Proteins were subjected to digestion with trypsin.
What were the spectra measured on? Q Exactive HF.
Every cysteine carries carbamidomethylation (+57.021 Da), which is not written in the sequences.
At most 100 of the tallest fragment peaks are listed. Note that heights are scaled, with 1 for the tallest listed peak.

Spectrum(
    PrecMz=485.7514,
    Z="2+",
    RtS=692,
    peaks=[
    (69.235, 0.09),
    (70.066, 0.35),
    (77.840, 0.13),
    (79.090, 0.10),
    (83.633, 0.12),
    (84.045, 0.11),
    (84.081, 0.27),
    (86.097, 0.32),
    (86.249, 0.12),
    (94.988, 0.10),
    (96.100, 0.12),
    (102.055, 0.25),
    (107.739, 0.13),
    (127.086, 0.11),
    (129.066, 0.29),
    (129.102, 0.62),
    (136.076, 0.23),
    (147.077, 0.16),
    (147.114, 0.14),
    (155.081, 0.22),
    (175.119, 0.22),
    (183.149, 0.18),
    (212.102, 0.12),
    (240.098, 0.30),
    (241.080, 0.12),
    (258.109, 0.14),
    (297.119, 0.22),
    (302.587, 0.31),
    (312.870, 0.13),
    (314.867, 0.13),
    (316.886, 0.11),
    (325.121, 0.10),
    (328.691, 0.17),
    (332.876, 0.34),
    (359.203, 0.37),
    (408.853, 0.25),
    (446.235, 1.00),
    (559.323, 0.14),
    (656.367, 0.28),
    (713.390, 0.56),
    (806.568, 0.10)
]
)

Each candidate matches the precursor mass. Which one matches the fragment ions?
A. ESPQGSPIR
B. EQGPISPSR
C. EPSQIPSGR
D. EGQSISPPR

Candidate B. Ion types: b and y; matched: 1 for A, 8 for B, 1 for C and 3 for D.

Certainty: 0.99
Marked peaks:
* 175.119 = y1
* 359.203 = y3
* 446.235 = y4
* 559.323 = y5
* 656.367 = y6
* 328.691 = y6(2+)
* 713.390 = y7
* 258.109 = b2
* 240.098 = b2-18
* 241.080 = b2-17
* 297.119 = b3-18
* 102.055 = a1
* 127.086 = GP-28 internal
* 155.081 = GP internal
* 70.066 = Imm-P
* 84.045 = Imm-E-18
* 86.097 = Imm-L/I